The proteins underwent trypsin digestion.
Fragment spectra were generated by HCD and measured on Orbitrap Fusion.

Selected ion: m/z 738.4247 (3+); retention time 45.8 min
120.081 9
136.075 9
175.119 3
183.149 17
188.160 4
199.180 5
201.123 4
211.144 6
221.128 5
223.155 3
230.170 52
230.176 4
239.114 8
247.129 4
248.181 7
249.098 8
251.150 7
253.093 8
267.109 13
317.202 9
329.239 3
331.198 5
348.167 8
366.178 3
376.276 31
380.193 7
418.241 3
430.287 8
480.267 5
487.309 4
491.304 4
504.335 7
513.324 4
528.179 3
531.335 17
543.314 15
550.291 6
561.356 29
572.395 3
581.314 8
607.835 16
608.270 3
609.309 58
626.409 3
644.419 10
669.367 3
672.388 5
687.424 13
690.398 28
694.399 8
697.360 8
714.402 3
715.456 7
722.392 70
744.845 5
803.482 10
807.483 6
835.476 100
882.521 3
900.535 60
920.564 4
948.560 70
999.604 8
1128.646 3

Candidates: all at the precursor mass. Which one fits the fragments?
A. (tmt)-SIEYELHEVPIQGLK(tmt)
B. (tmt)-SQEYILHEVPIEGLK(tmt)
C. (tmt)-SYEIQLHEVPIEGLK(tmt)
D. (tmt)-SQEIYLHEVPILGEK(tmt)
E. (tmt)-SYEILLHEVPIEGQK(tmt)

Choice E ((tmt)-SYEILLHEVPIEGQK(tmt)).

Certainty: 99%
Peak labels: immonium Y = 136.075, int(PI-CO) = 183.149, int(PI) = 211.144, int(LH-CO) = 223.155, cleaved tag = 230.170, int(HE-CO) = 239.114, int(HE-H2O) = 249.098, int(LH) = 251.150, int(HE) = 267.109, b1 = 317.202, int(HEV-H2O) = 348.167, int(HEV) = 366.178, y1 = 376.276, int(LHE) = 380.193, b2 = 480.267, y2-NH3 = 487.309, y7-H2O++ = 491.304, y2 = 504.335, b7++ = 543.314, y3 = 561.356, a3 = 581.314, b8++ = 607.835, b3 = 609.309, y4-H2O = 672.388, y4 = 690.398, a4 = 694.399, b4 = 722.392, y5 = 803.482, a5 = 807.483, b5 = 835.476, y6-H2O = 882.521, y6 = 900.535, a6 = 920.564, b6 = 948.560, y7 = 999.604, y8 = 1128.646